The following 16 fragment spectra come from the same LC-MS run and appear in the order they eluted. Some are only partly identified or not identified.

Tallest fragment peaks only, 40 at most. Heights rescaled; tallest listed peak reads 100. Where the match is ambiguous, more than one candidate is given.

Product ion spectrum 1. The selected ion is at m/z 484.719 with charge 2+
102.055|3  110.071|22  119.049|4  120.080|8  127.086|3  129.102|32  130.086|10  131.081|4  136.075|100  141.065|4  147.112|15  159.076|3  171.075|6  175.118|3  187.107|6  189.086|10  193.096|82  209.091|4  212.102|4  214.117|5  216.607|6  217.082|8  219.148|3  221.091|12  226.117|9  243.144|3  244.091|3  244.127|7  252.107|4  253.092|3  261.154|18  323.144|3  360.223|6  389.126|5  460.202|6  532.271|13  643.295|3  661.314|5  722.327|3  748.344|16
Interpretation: GYSEGDVNK (0.99)
Matched intensity: 76% | From protein: Mitochondrial import inner membrane translocase subunit (DASC09_033780, A0AAV5QMP7) | Neutral mass: 967.423 Da
Matched peaks:
147.112 → y1 +K
261.154 → y2 +N
360.223 → y3 +V
532.271 → y5 +GD
661.314 → y6 +E
748.344 → y7 +S
221.091 → b2 +GY
129.102 → y1-18
130.086 → y1-17
243.144 → y2-18
244.127 → y2-17
643.295 → y6-18
193.096 → a2
189.086 → internal SE-28
214.117 → internal VN
217.082 → internal SE
389.126 → internal SEGD
102.055 → immonium E
136.075 → immonium Y

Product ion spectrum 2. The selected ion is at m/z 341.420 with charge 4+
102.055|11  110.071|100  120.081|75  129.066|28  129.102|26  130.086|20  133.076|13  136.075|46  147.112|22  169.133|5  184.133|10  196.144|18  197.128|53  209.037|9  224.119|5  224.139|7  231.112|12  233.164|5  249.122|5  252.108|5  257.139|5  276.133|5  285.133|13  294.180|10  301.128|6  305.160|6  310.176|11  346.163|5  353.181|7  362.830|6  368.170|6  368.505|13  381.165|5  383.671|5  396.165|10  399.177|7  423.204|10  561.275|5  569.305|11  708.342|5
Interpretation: QIEFHFNHYK (0.99)
Matched intensity: 62% | Neutral mass: 1361.651 Da
Matched peaks:
147.112 → y1 +K
310.176 → y2 +Y
224.119 → y3(2+) +H
561.275 → y4 +N
708.342 → y5 +F
423.204 → y6(2+) +H
129.102 → y1-18
130.086 → y1-17
346.163 → y5-17(2+)
224.139 → b2-18
353.181 → b3-18
252.108 → internal NH
257.139 → internal FH-28
285.133 → internal FH
301.128 → internal HY
399.177 → internal HFN
102.055 → immonium E
110.071 → immonium H
120.081 → immonium F
136.075 → immonium Y

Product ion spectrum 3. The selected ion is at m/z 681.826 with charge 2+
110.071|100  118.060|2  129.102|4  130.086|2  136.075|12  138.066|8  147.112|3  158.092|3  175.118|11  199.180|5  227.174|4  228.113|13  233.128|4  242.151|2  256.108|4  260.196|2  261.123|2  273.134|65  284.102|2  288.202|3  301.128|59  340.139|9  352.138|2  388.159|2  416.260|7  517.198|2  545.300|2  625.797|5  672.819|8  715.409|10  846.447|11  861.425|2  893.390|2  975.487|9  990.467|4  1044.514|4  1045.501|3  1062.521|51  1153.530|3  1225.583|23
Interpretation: HYSEMGLEQLR (0.99)
Matched intensity: 83% | Neutral mass: 1361.637 Da
Matched peaks:
175.118 → y1 +R
288.202 → y2 +L
416.260 → y3 +Q
545.300 → y4 +E
715.409 → y6 +GL
846.447 → y7 +M
975.487 → y8 +E
1062.521 → y9 +S
1225.583 → y10 +Y
301.128 → b2 +HY
388.159 → b3 +S
517.198 → b4 +E
158.092 → y1-17
1044.514 → y9-18
1045.501 → y9-17
273.134 → a2
672.819 → parent-18(2+)
242.151 → internal QL
110.071 → immonium H
136.075 → immonium Y

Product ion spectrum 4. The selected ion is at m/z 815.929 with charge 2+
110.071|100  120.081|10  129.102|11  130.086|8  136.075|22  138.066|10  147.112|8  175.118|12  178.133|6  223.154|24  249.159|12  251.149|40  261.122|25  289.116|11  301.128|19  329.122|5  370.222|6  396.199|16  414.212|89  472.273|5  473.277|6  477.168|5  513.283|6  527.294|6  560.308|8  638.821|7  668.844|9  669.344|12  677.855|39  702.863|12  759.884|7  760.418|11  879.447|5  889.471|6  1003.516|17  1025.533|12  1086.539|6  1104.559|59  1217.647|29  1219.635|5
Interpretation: IYHLTNESLSQGLR (0.99)
Matched intensity: 77% | Neutral mass: 1629.843 Da
Matched peaks:
175.118 → y1 +R
473.277 → y4 +QGL
560.308 → y5 +S
760.418 → y7 +SL
889.471 → y8 +E
1003.516 → y9 +N
1104.559 → y10 +T
1217.647 → y11 +L
677.855 → y12(2+) +H
414.212 → b3 +IYH
527.294 → b4 +L
1086.539 → y10-18
668.844 → y12-18(2+)
669.344 → y12-17(2+)
396.199 → b3-18
249.159 → a2
223.154 → internal HL-28
251.149 → internal HL
301.128 → internal YH
110.071 → immonium H
136.075 → immonium Y

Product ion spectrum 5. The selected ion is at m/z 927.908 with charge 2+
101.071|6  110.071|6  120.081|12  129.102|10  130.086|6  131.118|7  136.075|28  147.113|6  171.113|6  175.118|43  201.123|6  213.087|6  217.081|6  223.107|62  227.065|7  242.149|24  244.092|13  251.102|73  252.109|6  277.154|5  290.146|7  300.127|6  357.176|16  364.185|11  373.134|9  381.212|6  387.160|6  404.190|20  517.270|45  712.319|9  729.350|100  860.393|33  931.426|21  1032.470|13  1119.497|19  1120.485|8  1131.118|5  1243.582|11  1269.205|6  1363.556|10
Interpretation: SYIQDESTAMPDINDR (0.99)
Matched intensity: 84% | Neutral mass: 1853.801 Da
Matched peaks:
175.118 → y1 +R
290.146 → y2 +D
404.190 → y3 +N
517.270 → y4 +I
729.350 → y6 +PD
860.393 → y7 +M
931.426 → y8 +A
1032.470 → y9 +T
1119.497 → y10 +S
1363.556 → y12 +DE
251.102 → b2 +SY
364.185 → b3 +I
387.160 → y3-17
712.319 → y6-17
223.107 → a2
213.087 → internal PD
217.081 → internal ES
242.149 → internal IQ
244.092 → internal QD
277.154 → internal YI
357.176 → internal IQD
373.134 → internal QDE
101.071 → immonium Q
136.075 → immonium Y

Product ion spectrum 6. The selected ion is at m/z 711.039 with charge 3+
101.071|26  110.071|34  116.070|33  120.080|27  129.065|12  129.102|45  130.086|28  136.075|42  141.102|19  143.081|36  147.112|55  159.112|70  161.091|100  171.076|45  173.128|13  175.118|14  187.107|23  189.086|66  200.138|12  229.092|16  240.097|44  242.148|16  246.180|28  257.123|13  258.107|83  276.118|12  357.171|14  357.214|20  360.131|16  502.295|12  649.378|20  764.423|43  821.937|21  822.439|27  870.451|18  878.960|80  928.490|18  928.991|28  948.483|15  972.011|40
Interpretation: TSSVNDTEVRGEQLLQQVK (0.99)
Matched intensity: 74% | Neutral mass: 2130.095 Da
Matched peaks:
147.112 → y1 +K
246.180 → y2 +V
502.295 → y4 +QQ
649.378 → y11(2+)
764.423 → y13(2+) +TE
821.937 → y14(2+) +D
878.960 → y15(2+) +N
928.490 → y16(2+) +V
972.011 → y17(2+) +S
189.086 → b2 +TS
276.118 → b3 +S
129.102 → y1-18
130.086 → y1-17
357.214 → y3-17
870.451 → y15-17(2+)
171.076 → b2-18
258.107 → b3-18
357.171 → b4-18
161.091 → a2
159.112 → internal SV-28
187.107 → internal SV
242.148 → internal QL
257.123 → internal QQ
101.071 → immonium Q
822.439 → y14(2+) 13C
928.991 → y16(2+) 13C

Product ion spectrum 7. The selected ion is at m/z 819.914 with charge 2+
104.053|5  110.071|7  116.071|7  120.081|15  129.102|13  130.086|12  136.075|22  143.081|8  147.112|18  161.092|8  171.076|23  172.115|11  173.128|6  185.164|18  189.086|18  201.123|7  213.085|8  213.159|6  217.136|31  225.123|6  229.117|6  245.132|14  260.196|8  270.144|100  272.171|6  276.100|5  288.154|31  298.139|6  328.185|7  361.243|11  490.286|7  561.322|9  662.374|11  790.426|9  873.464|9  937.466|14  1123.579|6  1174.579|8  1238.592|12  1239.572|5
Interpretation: STVIDSVM[Oxidation]QTAETLK (0.99)
Matched intensity: 70% | Neutral mass: 1637.813 Da
Matched peaks:
147.112 → y1 +K
260.196 → y2 +L
361.243 → y3 +T
490.286 → y4 +E
561.322 → y5 +A
662.374 → y6 +T
790.426 → y7 +Q
937.466 → y8 +M[Oxidation]
1238.592 → y11 +DSV
189.086 → b2 +ST
288.154 → b3 +V
129.102 → y1-18
130.086 → y1-17
873.464 → y8-64
171.076 → b2-18
270.144 → b3-18
161.092 → a2
173.128 → internal TV-28
185.164 → internal VI-28
201.123 → internal TV
213.159 → internal VI
229.117 → internal ID
276.100 → internal M[Oxidation]Q
328.185 → internal VID
104.053 → immonium M

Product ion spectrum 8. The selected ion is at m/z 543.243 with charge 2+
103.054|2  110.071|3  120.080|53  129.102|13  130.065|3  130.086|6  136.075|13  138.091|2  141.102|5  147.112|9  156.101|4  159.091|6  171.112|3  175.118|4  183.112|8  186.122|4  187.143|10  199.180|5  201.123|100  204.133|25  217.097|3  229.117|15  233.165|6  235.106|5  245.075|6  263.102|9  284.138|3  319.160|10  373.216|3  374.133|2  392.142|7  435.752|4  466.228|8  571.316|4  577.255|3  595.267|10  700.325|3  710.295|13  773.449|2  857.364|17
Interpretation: DLFDEFDGK (0.99)
Matched intensity: 77% | Neutral mass: 1084.471 Da
Matched peaks:
147.112 → y1 +K
204.133 → y2 +G
319.160 → y3 +D
466.228 → y4 +F
595.267 → y5 +E
710.295 → y6 +D
857.364 → y7 +F
229.117 → b2 +DL
129.102 → y1-18
130.086 → y1-17
186.122 → y2-18
577.255 → y5-18
201.123 → a2
235.106 → internal FD-28
245.075 → internal DE
263.102 → internal FD
374.133 → internal FDE-18
392.142 → internal FDE
120.080 → immonium F

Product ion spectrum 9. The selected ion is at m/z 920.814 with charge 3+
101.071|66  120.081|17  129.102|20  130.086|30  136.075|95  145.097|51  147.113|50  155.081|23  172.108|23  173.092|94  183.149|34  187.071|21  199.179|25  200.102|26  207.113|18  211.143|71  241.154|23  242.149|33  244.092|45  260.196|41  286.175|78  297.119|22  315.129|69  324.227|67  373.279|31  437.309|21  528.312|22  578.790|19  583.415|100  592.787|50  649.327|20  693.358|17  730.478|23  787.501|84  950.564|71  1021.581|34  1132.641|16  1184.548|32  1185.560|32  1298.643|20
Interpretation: TAILNQHENYLQADQAYGFPLLIK (0.90)
Matched intensity: 85% | Neutral mass: 2759.420 Da
Matched peaks:
147.113 → y1 +K
260.196 → y2 +I
373.279 → y3 +L
583.415 → y5 +PL
730.478 → y6 +F
787.501 → y7 +G
950.564 → y8 +Y
173.092 → b2 +TA
286.175 → b3 +I
592.787 → b10(2+)
649.327 → b11(2+) +L
129.102 → y1-18
130.086 → y1-17
1132.641 → y10-17
155.081 → b2-18
1298.643 → b23-18(2+)
145.097 → a2
172.108 → internal QA-28
183.149 → internal PL-28
187.071 → internal AD
200.102 → internal QA
211.143 → internal PL
242.149 → internal LQ
244.092 → internal EN
315.129 → internal QAD
324.227 → internal PLL
437.309 → internal PLLI
101.071 → immonium Q
120.081 → immonium F
136.075 → immonium Y

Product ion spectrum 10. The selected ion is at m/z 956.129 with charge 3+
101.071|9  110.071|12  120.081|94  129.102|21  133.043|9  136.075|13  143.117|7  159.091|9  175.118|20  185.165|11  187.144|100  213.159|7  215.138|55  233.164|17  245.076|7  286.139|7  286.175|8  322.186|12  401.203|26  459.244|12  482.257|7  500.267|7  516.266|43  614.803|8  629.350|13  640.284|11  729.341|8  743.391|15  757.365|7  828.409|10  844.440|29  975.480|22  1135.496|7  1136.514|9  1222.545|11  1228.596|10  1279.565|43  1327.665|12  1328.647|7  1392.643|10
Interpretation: TLADVAGDKIDEVFIGSC[Carbamidomethyl]MTNIGHFR (0.99)
Matched intensity: 81% | Neutral mass: 2865.365 Da
Matched peaks:
175.118 → y1 +R
322.186 → y2 +F
459.244 → y3 +H
516.266 → y4 +G
629.350 → y5 +I
743.391 → y6 +N
844.440 → y7 +T
975.480 → y8 +M
1222.545 → y10 +SC[Carbamidomethyl]
1279.565 → y11 +G
640.284 → y11(2+)
1392.643 → y12 +I
215.138 → b2 +TL
286.175 → b3 +A
401.203 → b4 +D
500.267 → b5 +V
1228.596 → b12
614.803 → b12(2+)
1327.665 → b13 +V
482.257 → b5-18
187.144 → a2
245.076 → internal DE
286.139 → internal ADV
110.071 → immonium H
120.081 → immonium F
133.043 → immonium C(cam)

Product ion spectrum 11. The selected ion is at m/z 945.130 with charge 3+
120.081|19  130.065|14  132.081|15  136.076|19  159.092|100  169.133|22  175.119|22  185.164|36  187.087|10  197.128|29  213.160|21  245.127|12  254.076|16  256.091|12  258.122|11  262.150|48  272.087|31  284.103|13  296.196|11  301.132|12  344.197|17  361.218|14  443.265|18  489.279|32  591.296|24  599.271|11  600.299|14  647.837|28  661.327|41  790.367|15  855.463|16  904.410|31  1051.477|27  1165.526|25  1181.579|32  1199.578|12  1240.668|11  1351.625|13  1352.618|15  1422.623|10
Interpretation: VPVFPESVADGTIVAWNFNEGDQVSR (0.99)
Matched intensity: 71% | Neutral mass: 2832.368 Da
Matched peaks:
175.119 → y1 +R
262.150 → y2 +S
361.218 → y3 +V
489.279 → y4 +Q
661.327 → y6 +GD
790.367 → y7 +E
904.410 → y8 +N
1051.477 → y9 +F
1165.526 → y10 +N
1422.623 → y12 +AW
197.128 → b2 +VP
296.196 → b3 +V
443.265 → b4 +F
855.463 → b8
1199.578 → b12
245.127 → y2-17
344.197 → y3-17
1181.579 → b12-18
169.133 → a2
185.164 → internal IV-28
213.160 → internal IV
258.122 → internal AW
120.081 → immonium F
159.092 → immonium W

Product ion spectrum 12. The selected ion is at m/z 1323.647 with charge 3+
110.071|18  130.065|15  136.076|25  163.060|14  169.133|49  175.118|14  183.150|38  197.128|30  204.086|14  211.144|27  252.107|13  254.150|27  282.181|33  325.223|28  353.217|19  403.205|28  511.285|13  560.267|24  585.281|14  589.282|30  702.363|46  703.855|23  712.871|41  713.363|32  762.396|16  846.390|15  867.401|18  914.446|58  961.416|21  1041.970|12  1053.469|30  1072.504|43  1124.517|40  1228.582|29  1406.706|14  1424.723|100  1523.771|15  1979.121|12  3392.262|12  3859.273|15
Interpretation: FVHNSPNAWAPLAYDSQADVVYVPVGVGTPDIWGGNR (0.90)
Matched intensity: 77% | Neutral mass: 3967.919 Da
Matched peaks:
175.118 → y1 +R
403.205 → y4 +GGN
589.282 → y5 +W
702.363 → y6 +I
914.446 → y8 +PD
1072.504 → y10 +GT
1424.723 → y14
712.871 → y14(2+)
1523.771 → y15 +V
762.396 → y15(2+)
585.281 → b5
867.401 → b8 +PNA
1124.517 → b10 +WA
1406.706 → y14-18
703.855 → y14-18(2+)
169.133 → internal VP-28
183.150 → internal PL-28
197.128 → internal VP
211.144 → internal PL
252.107 → internal HN
254.150 → internal PVG
282.181 → internal APL
353.217 → internal APLA
511.285 → internal PVGVGT
560.267 → internal PLAYD
110.071 → immonium H
136.076 → immonium Y

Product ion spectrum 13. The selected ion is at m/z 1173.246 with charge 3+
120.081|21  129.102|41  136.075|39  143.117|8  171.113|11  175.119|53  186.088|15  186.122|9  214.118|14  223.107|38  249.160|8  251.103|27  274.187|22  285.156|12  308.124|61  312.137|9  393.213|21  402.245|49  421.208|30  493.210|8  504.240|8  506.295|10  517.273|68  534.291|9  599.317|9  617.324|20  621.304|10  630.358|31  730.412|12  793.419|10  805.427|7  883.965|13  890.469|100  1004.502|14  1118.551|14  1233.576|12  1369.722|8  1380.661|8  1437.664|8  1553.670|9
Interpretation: SYGLITLKPTMYIANVAEDGFDNNPYLDQVR (0.99)
Matched intensity: 86% | Neutral mass: 3516.716 Da
Matched peaks:
175.119 → y1 +R
274.187 → y2 +V
402.245 → y3 +Q
517.273 → y4 +D
630.358 → y5 +L
793.419 → y6 +Y
890.469 → y7 +P
1004.502 → y8 +N
1118.551 → y9 +N
1233.576 → y10 +D
1380.661 → y11 +F
1437.664 → y12 +G
251.103 → b2 +SY
308.124 → b3 +G
421.208 → b4 +L
534.291 → b5 +I
617.324 → b6-18
730.412 → b7-18
223.107 → a2
393.213 → a4
506.295 → a5
143.117 → internal GL-28
171.113 → internal GL
186.088 → internal AN
186.122 → internal NV-28
214.118 → internal NV
285.156 → internal ANV
493.210 → internal PTMY
120.081 → immonium F
136.075 → immonium Y

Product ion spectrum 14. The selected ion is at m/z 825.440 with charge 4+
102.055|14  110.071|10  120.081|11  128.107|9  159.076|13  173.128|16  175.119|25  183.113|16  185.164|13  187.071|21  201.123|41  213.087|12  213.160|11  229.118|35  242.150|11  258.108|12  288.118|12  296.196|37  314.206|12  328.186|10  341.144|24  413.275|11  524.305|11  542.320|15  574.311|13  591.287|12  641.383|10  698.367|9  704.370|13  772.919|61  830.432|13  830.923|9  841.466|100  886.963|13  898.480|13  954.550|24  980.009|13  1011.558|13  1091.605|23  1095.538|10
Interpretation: VTIVEVEQLVETGELDPDQIHLPGIYVHR (0.99)
Matched intensity: 94% | Neutral mass: 3297.731 Da
Matched peaks:
175.119 → y1 +R
574.311 → y4 +YVH
841.466 → y7 +PGI
954.550 → y8 +L
1091.605 → y9 +H
772.919 → y13(2+)
830.432 → y14(2+) +D
886.963 → y15(2+) +L
980.009 → y17(2+) +GE
201.123 → b2 +VT
314.206 → b3 +I
413.275 → b4 +V
542.320 → b5 +E
641.383 → b6 +V
898.480 → b8 +EQ
1011.558 → b9 +L
183.113 → b2-18
296.196 → b3-18
524.305 → b5-18
173.128 → a2
159.076 → internal TG
185.164 → internal IV-28
187.071 → internal GE
213.087 → internal DP
213.160 → internal IV
229.118 → internal VE
242.150 → internal QL
258.108 → internal EQ
288.118 → internal ETG
328.186 → internal VEV
341.144 → internal PDQ
591.287 → internal PDQIH
704.370 → internal PDQIHL
102.055 → immonium E
110.071 → immonium H

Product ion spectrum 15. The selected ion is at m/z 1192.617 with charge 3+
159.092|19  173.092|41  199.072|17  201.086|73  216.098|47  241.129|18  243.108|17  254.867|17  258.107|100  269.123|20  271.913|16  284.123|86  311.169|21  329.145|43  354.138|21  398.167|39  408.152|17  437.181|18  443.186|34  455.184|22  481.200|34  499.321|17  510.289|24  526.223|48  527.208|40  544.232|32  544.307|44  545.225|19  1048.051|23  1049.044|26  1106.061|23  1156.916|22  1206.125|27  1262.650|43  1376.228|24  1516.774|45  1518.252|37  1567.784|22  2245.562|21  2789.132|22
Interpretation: AEGANTPADLLITVDGGNLWQAAQENILRPVNSK (0.60)
Neutral mass: 3574.829 Da
Matched peaks:
544.307 → y5
1048.051 → y19(2+)
201.086 → b2 +AE
258.107 → b3 +G
329.145 → b4 +A
443.186 → b5 +N
544.232 → b6 +T
1516.774 → b29(2+)
526.223 → b6-18
527.208 → b6-17
173.092 → a2
216.098 → internal NT
243.108 → internal GAN
284.123 → internal PAD
311.169 → internal PVN
510.289 → internal PADLL
159.092 → immonium W

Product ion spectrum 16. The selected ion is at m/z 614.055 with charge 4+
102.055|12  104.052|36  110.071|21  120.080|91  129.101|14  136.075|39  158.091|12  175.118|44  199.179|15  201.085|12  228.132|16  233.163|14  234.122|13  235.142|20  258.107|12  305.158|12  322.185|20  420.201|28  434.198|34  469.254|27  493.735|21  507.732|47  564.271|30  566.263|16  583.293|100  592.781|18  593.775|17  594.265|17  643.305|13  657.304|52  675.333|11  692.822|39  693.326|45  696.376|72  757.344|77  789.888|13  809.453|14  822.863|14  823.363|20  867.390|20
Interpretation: SELRDEHFIGEAEMLINFFR (0.99)
Matched intensity: 80% | Neutral mass: 2452.191 Da
Matched peaks:
175.118 → y1 +R
322.185 → y2 +F
469.254 → y3 +F
583.293 → y4 +N
696.376 → y5 +I
809.453 → y6 +L
867.390 → b7
434.198 → b7(2+)
507.732 → b8(2+) +F
564.271 → b9(2+) +I
592.781 → b10(2+) +G
657.304 → b11(2+) +E
692.822 → b12(2+) +A
757.344 → b13(2+) +E
822.863 → b14(2+) +M
158.091 → y1-17
305.158 → y2-17
566.263 → y4-17
201.085 → internal EA
228.132 → internal IN
258.107 → internal GEA
102.055 → immonium E
104.052 → immonium M
110.071 → immonium H
120.080 → immonium F
693.326 → b12(2+) 13C
823.363 → b14(2+) 13C

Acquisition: The proteins were cleaved with trypsin. Spectra were acquired by HCD fragmentation; the instrument was Q Exactive.